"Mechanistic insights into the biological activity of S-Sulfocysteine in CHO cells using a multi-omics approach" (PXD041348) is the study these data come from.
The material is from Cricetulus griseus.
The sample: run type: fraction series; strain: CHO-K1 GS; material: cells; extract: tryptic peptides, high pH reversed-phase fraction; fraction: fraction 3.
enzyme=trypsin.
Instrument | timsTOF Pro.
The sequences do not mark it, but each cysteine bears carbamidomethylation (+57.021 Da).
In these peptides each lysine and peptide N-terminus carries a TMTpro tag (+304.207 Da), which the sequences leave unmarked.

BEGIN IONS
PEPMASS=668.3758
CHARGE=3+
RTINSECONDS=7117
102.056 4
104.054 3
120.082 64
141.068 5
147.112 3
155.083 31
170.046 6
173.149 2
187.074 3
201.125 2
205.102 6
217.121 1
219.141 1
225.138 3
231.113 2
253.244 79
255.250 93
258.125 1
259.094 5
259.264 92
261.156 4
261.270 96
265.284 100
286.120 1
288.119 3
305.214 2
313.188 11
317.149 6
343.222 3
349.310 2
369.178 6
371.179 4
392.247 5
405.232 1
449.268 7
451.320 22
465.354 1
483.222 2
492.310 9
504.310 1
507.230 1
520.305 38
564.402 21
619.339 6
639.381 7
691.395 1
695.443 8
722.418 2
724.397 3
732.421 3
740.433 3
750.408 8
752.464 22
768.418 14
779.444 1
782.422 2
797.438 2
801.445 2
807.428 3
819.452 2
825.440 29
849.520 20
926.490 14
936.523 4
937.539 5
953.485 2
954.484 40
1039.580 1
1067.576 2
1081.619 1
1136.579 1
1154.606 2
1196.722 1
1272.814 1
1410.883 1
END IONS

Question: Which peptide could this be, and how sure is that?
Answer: SGAFTGEISPGMIK (99%)

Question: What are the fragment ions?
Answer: 102.06: Imm-E, 104.05: Imm-M, 120.08: Imm-F, 286.12: int(PGM), 288.12: int(TGE), 305.21: tag ion, 392.25: b1, 449.27: b2, 451.32: y1, 492.31: a3, 520.31: b3, 564.40: y2, 695.44: y3, 750.41: b5-H2O, 752.46: y4, 768.42: b5, 797.44: y13-H2O++, 807.43: b6-H2O, 825.44: b6, 849.52: y5, 926.49: a7, 954.48: b7, 1039.58: a8, 1067.58: b8, 1136.58: b9-H2O, 1154.61: b9

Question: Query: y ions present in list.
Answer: y1, y2, y3, y4 and y5.